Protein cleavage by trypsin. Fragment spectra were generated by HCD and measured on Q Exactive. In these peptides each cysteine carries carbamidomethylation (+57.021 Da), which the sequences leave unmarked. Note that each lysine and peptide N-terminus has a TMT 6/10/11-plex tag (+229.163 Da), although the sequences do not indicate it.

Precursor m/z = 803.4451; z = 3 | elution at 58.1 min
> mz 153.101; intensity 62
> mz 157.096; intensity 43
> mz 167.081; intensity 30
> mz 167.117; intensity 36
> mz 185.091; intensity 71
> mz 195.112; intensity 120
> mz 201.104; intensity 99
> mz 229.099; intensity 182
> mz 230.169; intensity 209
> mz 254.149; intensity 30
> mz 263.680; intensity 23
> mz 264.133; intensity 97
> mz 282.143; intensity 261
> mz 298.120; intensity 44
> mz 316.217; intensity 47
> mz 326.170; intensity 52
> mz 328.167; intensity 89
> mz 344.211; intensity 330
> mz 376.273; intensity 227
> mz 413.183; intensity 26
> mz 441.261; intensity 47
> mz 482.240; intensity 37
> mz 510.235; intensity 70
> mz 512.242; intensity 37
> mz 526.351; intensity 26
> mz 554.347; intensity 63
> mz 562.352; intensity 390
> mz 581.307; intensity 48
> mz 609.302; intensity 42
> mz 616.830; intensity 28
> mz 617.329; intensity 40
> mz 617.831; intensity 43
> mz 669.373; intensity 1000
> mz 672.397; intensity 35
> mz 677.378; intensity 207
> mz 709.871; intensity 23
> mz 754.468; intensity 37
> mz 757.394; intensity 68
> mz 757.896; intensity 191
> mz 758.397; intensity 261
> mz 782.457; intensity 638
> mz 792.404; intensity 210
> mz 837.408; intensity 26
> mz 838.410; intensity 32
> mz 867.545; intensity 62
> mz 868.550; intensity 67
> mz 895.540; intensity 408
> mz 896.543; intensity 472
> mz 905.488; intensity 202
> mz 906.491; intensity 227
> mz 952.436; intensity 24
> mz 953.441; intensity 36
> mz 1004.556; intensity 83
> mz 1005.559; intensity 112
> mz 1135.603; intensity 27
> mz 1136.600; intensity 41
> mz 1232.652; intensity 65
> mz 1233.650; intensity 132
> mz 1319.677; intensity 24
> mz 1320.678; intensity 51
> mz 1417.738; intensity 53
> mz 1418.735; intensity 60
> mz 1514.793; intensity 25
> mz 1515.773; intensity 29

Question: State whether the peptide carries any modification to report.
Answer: Negative.

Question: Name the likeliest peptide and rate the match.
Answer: NPLDLLPPSPMVLDDWK - confident

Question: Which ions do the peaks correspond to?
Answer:
mz,ion
157.096,internal-PS-CO
167.081,internal-PS-H2O
167.117,internal-PP-CO
185.091,internal-PS
195.112,internal-PP
201.104,internal-PM-CO
229.099,internal-PM
230.169,whole tag
264.133,internal-PPS-H2O
282.143,internal-PPS
316.217,a1
326.170,internal-PLD
328.167,internal-PMV
344.211,b1
376.273,y1
413.183,internal-PSPM
441.261,b2
510.235,internal-PPSPM
526.351,a3
554.347,b3
562.352,y2
609.302,internal-PPSPMV
616.830,y8^2
617.329,y8^2 M+1
617.831,y8^2 M+2
669.373,b4
677.378,y3
754.468,a5
757.394,y11^2
782.457,b5
792.404,y4
867.545,a6
868.550,a6 M+1
895.540,b6
905.488,y5
906.491,y5 M+1
1004.556,y6
1135.603,y7
1232.652,y8
1319.677,y9

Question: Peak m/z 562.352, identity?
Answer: m/z: 562.352 | Ion: y2 | Description: the last 2 residues (WK), charge 1+